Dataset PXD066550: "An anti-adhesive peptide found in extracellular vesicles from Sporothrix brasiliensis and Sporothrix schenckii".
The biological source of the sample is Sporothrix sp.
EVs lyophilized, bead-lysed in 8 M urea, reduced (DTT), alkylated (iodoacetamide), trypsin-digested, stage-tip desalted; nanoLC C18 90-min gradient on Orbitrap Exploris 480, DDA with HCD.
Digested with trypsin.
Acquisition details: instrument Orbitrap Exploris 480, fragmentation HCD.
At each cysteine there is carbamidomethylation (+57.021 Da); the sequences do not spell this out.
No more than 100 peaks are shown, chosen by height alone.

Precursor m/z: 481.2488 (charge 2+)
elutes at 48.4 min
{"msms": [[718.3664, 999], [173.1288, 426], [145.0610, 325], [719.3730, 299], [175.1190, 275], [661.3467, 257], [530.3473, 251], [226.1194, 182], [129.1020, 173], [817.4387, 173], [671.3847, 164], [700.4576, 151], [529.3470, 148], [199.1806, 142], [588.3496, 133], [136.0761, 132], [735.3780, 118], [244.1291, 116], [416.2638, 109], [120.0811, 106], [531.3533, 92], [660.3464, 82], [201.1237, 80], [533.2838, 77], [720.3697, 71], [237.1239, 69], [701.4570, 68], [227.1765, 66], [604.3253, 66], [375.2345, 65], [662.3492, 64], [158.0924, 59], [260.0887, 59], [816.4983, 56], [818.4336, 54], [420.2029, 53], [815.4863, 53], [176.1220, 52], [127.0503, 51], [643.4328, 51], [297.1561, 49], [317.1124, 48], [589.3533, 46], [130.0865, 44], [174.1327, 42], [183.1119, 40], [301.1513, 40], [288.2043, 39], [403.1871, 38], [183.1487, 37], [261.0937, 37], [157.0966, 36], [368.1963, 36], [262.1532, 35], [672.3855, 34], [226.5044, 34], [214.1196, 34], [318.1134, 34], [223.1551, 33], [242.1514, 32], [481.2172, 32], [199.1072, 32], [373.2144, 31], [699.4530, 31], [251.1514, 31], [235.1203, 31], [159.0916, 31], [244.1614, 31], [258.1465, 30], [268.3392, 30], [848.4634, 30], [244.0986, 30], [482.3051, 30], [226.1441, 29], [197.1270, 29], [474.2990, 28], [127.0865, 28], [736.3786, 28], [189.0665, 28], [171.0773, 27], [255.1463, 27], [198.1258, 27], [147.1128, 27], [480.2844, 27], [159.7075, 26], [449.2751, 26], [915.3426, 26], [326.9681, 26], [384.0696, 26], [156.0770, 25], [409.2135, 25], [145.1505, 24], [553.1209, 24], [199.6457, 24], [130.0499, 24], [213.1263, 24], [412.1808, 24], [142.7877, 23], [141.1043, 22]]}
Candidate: [Carbamyl]-TVGGAINMR
Confidence: fairly confident, 85%
Formula: C38H68N14O13S
Monoisotopic mass: 960.4811 Da
Order not shown by the fragments: N7-M8
Ions assigned: 718.37 (y7) | 145.06 (b1) | 719.37 (y7 13C) | 175.12 (y1) | 661.35 (y6) | 226.12 (b2-H2O) | 817.44 (y8) | 244.13 (b2) | 533.28 (y4) | 720.37 (y7 13C2) | 604.33 (y5) | 662.35 (y6 13C) | 158.09 (y1-NH3) | 420.20 (y3) | 176.12 (y1 13C) | 301.15 (b3) | 214.12 (int(VGG)) | 242.15 (int(GAI))